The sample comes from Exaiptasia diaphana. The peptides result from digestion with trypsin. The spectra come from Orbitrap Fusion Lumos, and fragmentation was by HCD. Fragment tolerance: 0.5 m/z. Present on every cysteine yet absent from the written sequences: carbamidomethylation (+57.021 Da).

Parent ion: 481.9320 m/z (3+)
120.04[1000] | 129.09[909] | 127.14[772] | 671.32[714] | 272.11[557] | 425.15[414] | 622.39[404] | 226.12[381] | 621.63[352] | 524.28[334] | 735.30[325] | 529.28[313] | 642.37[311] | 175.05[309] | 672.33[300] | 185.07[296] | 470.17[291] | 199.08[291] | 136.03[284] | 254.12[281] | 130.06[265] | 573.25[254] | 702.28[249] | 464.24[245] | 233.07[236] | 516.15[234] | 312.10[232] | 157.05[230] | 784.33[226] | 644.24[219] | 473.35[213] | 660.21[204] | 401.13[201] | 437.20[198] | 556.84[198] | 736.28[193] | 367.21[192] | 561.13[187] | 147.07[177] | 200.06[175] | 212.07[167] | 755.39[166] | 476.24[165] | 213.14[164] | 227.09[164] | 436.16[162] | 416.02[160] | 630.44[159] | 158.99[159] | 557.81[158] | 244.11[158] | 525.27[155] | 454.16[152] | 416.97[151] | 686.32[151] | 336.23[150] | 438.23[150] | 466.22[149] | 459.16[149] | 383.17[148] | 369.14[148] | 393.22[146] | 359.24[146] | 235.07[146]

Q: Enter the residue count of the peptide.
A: Number of residues: 13.

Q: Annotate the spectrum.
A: {"120.04": "imm F", "157.05": "a2 or y1-H2O", "175.05": "y1", "185.07": "b2", "272.11": "b6-H2O 2+", "312.10": "y2", "393.22": "y6 2+", "425.15": "y3", "524.28": "y4", "525.27": "y4 13C", "561.13": "b6", "630.44": "y11 2+", "660.21": "b7", "671.32": "y5", "672.33": "y5 13C", "784.33": "y6"}

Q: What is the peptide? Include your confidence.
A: SPTAGM(+15.99)VLFVLHR - 0.99

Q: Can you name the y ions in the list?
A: y1, y2, y3, y4, y5, y6 and y11.

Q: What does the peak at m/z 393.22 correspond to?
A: m/z 393.22 = y6 2+; the last 6 residues (LFVLHR), charge 2+.